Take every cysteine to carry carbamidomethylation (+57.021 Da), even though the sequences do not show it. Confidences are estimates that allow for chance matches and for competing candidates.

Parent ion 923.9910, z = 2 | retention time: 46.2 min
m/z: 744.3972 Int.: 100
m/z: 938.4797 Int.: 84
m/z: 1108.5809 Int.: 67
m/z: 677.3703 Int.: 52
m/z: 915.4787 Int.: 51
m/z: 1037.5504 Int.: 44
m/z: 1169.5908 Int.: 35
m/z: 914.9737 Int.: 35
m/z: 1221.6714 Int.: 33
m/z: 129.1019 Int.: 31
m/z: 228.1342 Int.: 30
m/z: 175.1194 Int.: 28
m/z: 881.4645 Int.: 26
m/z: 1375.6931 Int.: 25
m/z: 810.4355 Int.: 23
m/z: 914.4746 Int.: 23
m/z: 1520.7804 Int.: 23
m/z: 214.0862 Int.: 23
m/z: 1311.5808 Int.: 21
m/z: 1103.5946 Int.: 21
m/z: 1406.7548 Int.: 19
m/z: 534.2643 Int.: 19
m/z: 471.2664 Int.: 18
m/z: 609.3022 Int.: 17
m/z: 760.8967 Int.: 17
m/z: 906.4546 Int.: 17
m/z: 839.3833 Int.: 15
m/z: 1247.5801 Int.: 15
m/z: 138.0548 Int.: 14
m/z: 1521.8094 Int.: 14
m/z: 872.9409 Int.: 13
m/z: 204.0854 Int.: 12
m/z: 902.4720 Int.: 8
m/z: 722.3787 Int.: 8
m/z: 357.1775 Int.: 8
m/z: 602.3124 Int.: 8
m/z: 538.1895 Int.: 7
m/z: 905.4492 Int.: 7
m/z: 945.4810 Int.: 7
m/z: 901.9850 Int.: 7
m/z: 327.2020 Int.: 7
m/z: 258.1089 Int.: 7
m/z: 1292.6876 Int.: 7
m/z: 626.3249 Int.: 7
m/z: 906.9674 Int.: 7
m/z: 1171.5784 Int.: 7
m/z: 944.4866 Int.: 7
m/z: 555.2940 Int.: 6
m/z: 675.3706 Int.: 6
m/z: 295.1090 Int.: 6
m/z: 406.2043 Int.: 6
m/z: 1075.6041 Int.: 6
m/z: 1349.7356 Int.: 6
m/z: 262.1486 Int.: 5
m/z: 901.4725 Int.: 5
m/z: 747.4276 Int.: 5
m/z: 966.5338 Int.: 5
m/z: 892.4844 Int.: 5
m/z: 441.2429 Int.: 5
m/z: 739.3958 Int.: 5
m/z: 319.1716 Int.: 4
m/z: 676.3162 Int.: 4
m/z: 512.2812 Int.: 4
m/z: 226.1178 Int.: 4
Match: LNVNGGAIAVGHPLGASGSR, probability 0.90
Share of listed intensity explained: 64%
Bonds covered: 16 of 19
From protein: Uncharacterized protein (100115937, A0A7M7GG25)
Residues whose order the peaks leave open: L1-N2, P13-L14, G15-A16
Fragment annotation:
744.3972 y8
938.4797 y10
1108.5809 y12
677.3703 b15-NH3^2
915.4787 parent-NH3^2
1037.5504 y11
1221.6714 y13
228.1342 b2
175.1194 y1
881.4645 y9
810.4355 b9
1520.7804 y17
1103.5946 b12
1406.7548 y16
534.2643 y6
609.3022 b7-NH3
760.8967 y17^2
722.3787 b8-NH3
327.2020 b3
1292.6876 y14
626.3249 b7
555.2940 b6
675.3706 y15^2
406.2043 y4
1075.6041 a12
1349.7356 y15
262.1486 y2
966.5338 b11
892.4844 b10-NH3
441.2429 b4
739.3958 b8
319.1716 y3

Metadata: Sample organism: Nasonia vitripennis. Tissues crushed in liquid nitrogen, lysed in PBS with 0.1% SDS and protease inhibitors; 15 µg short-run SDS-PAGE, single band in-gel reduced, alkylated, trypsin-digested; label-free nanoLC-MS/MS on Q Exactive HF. Proteolysis: trypsin. The spectra were recorded on Q Exactive HF.